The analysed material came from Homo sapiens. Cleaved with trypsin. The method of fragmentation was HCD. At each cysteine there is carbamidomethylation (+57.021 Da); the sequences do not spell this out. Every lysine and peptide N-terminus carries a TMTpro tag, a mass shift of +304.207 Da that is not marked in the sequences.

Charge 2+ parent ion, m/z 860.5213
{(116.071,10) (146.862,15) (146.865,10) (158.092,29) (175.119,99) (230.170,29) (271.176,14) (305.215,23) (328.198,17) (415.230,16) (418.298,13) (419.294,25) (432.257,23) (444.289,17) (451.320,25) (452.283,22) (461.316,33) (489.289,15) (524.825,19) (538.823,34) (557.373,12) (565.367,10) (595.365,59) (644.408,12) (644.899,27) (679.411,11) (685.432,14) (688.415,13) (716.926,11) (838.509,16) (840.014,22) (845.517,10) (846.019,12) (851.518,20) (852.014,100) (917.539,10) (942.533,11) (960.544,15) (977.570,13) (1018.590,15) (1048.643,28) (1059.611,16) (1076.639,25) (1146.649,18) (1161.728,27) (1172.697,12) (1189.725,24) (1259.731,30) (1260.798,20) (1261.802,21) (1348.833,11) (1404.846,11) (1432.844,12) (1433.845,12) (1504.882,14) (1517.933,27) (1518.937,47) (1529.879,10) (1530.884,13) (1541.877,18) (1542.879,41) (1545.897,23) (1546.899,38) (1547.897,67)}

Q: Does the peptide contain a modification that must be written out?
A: No.

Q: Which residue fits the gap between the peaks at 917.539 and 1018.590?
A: The two peaks differ by 101.051; this matches threonine (T), residue mass 101.048.

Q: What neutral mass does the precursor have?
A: Subtract 1.00728 from the m/z and multiply the result by 2: 1719.028 Da.

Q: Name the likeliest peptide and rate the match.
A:
1) RLQTSSVLVSGLR (confidence 99%)

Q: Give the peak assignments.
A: 175.119 is y1 +R | 432.257 is y4 +SGL | 644.408 is y6 +LV | 917.539 is y9 +SSV | 1018.590 is y10 +T | 1146.649 is y11 +Q | 1259.731 is y12 +L | 461.316 is b1 +R | 977.570 is b6 | 489.289 is b6 2+ | 1076.639 is b7 +V | 538.823 is b7 2+ | 1189.725 is b8 +L | 595.365 is b8 2+ | 644.899 is b9 2+ +V | 688.415 is b10 2+ +S | 1432.844 is b11 +G | 716.926 is b11 2+ | 158.092 is y1-NH3 | 271.176 is y2-NH3 | 328.198 is y3-NH3 | 415.230 is y4-NH3 | 557.373 is b2-NH3 | 685.432 is b3-NH3 | 960.544 is b6-NH3 | 1059.611 is b7-NH3 | 1172.697 is b8-NH3 | 679.411 is b10-H2O 2+ | 1048.643 is a7 | 1161.728 is a8 | 1404.846 is a11 | 851.518 is prec-H2O 2+ | 852.014 is prec-NH3 2+ | 305.215 is cleaved tag | 1433.845 is b11 13C